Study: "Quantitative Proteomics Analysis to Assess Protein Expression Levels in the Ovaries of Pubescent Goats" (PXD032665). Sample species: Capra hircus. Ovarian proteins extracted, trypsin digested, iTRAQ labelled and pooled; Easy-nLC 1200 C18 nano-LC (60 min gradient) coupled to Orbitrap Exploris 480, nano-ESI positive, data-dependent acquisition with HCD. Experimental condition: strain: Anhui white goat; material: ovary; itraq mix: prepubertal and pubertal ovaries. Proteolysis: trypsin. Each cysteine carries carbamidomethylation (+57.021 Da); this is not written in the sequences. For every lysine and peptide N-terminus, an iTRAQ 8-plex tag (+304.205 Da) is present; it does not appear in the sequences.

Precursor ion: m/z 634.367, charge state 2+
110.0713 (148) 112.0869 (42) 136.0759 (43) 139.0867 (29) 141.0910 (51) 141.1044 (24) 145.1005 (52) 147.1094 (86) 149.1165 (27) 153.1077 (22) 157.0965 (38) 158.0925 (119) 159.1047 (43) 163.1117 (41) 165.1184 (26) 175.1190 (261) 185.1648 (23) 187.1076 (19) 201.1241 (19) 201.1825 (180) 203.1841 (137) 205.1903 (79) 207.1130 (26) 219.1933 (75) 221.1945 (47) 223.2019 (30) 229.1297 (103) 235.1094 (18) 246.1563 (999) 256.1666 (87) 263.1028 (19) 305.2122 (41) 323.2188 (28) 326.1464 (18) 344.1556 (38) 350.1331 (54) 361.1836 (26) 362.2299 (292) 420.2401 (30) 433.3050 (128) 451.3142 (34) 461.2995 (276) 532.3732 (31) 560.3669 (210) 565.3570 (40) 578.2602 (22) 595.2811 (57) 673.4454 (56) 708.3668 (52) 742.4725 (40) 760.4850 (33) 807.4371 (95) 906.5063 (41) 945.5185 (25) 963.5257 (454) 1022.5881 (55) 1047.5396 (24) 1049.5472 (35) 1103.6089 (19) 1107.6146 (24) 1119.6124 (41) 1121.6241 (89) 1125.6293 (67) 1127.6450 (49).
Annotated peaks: 175.12 is y1 +R, 246.16 is y2 +A, 361.18 is y3 +D, 595.28 is y5 +SF, 708.37 is y6 +I, 807.44 is y7 +V, 906.51 is y8 +V, 362.23 is b1 +G, 461.30 is b2 +V, 560.37 is b3 +V, 673.45 is b4 +I, 760.49 is b5 +S, 1022.59 is b7 +FD, 158.09 is y1-NH3, 229.13 is y2-NH3, 344.16 is y3-NH3, 578.26 is y5-NH3, 742.47 is b5-H2O, 433.31 is a2, 532.37 is a3, 201.12 is int IS, 207.11 is int SF-CO, 235.11 is int SF, 263.10 is int FD, 350.13 is int SFD, 112.09 is R-NH3 immonium, 305.21 is intact tag
Leading candidate: GVVISFDAR (0.99)
Mods: only the fixed ones; Elemental formula: C50[13C]7H94N15[15N]O16; Theoretical neutral mass: 1266.7239 Da; Intensity explained: 58%; Bonds covered: 8 of 8; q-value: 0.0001; Observed mass: 1266.719 Da; Residues the ladder does not order: none